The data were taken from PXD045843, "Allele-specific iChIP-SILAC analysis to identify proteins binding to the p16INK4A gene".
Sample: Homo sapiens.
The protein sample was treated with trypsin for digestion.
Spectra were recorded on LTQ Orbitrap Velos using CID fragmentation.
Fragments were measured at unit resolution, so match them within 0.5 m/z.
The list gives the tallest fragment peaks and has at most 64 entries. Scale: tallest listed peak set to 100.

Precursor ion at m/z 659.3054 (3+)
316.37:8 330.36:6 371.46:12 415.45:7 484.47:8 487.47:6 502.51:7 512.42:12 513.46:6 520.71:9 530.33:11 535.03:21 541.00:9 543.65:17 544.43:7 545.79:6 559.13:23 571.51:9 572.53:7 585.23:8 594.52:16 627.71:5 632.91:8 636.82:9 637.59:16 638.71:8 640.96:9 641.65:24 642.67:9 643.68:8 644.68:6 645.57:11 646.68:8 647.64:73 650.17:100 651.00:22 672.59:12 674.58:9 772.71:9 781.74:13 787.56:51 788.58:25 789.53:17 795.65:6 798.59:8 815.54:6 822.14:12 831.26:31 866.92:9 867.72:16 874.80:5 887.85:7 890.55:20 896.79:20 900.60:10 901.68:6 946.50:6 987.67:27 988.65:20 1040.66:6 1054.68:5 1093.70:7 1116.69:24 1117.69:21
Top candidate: SHFEQWGTLTDC[Carbamidomethyl]VVMR[Label:13C(6)15N(4)] - 99%
Elemental formula: C79[13C]6H128N20[15N]4O26S2
Theoretical neutral mass: 1974.8956 Da
Precursor mass error: -0.6 ppm
Share of listed intensity explained: 16%
Backbone bonds with an ion: 7 of 15
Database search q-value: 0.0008
Precursor neutral mass: 1974.894 Da
Peak identities: 487.47 is b8²⁺, 502.51 is y8²⁺, 543.65 is b9²⁺ or y9-H2O²⁺, 585.23 is b10-H2O²⁺, 594.52 is b10²⁺, 674.58 is y11²⁺ or y5, 781.74 is b13²⁺, 815.54 is b6, 831.26 is b14²⁺, 890.55 is y7, 896.79 is b15²⁺